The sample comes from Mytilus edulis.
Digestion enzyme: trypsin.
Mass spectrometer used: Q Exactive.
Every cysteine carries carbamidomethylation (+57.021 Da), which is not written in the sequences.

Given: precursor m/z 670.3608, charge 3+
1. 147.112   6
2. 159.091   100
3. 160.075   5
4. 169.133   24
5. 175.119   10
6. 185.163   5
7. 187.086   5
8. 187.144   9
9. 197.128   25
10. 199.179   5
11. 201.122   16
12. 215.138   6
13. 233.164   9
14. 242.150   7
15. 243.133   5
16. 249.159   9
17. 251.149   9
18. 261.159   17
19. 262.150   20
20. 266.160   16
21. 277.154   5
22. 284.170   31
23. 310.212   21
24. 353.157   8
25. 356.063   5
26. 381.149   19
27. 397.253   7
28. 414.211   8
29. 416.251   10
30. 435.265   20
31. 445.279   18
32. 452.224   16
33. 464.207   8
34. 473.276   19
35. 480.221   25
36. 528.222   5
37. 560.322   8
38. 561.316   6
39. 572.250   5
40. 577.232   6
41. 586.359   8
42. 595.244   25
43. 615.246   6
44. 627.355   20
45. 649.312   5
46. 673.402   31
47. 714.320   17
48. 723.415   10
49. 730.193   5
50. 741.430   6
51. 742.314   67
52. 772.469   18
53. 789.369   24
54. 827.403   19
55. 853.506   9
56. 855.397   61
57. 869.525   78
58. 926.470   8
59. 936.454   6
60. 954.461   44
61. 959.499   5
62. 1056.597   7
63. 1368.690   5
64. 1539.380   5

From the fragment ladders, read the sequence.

Charge 3+ and m/z 670.3608 put the neutral mass of the precursor at 2008.061 Da.

y ladder, read from the C-terminal end, beginning with water plus a proton (19.018):
y1 147.112: +128.094 = K
y2 284.170: +137.058 = H
y3 397.253: +113.083 = L/I
y4 560.322: +163.069 = Y
y5 673.402: +113.080 = L/I
y6 772.469: +99.067 = V
y7 869.525: +97.056 = P
Between the last y ion and the whole peptide (MH+): 1139.54 = an unresolved gap

The b series goes from the N-terminus, and its starting value is a proton (1.007):
b(n) 381.149: +380.142 = an unresolved gap
b(n) 480.221: +99.072 = V
b(n) 595.244: +115.023 = D
b(n) 742.314: +147.070 = F
b(n) 855.397: +113.083 = L/I
b(n) 954.461: +99.064 = V

Joining the ladders at b 954.461 and y 869.525: 186.09 = W

From these steps alone: <380.142>VDFLVWPVLYLHK. Any L could be I.

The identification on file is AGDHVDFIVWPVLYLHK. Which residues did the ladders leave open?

AGDH weighs 380.144, for the gap of 380.142.
The peptide's calculated mass is 2008.057 Da.

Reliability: firm
Fragment ions: 159.091 is imm(W); 869.525 is y7; 742.314 is b7; 855.397 is b8; 954.461 is b9; 673.402 is y5; 284.170 is y2; 595.244 is b6; 197.128 is internal-PV; 480.221 is b5; 169.133 is internal-PV-CO; 310.212 is internal-PVL; 435.265 is y7 2+; 381.149 is b4; 473.276 is internal-PVLY; 827.403 is a8; 772.469 is y6; 714.320 is a7; 261.159 is internal-FI; 452.224 is a5; 266.160 is y2-H2O; 723.415 is internal-PVLYLH; 251.149 is internal-LH; 233.164 is internal-FI-CO; 249.159 is internal-LY-CO; 560.322 is y4; 414.211 is internal-YLH; 353.157 is a4; 926.470 is a9; 586.359 is internal-PVLYL; 397.253 is y3; 936.454 is b9-H2O; 577.232 is b6-H2O; 147.112 is y1; 277.154 is internal-LY